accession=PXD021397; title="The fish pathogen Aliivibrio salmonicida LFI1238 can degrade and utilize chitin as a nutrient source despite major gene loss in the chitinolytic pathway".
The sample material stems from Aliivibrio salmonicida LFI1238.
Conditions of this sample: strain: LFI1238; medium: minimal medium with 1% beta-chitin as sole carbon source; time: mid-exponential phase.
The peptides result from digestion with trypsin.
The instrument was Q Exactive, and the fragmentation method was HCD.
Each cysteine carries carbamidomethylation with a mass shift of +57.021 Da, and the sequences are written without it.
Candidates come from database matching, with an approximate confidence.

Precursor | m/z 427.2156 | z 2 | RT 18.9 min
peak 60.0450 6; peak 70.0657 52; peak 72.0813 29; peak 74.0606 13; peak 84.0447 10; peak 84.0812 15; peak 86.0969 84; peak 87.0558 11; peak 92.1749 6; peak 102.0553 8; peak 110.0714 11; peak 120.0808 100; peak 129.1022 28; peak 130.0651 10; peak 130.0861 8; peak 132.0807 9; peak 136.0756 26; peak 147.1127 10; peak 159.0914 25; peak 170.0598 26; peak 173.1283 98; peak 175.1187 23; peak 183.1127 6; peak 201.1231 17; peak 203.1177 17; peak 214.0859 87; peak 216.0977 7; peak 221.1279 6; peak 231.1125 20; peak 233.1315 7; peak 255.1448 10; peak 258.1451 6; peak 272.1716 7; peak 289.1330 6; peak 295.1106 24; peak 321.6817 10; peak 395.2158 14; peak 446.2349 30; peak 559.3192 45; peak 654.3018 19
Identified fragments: y1 175.1187; y2 272.1716; y4 446.2349; y5 559.3192; b2 295.1106; y2-NH3 255.1448; b2-CH4SO 231.1125; precursor-CH4SO^2 395.2158; imm S 60.0450; imm P 70.0657; imm L/I 86.0969; imm F 120.0808
Proposed sequence: FM[Oxidation]ISSPR, 0.99
Mods: oxidation on M2
Chemical formula: C37H60N10O11S
Mass error: +0.3 ppm
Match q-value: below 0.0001
Protein: Methylglyoxal synthase (mgsA, B6EI79)
Species: Aliivibrio salmonicida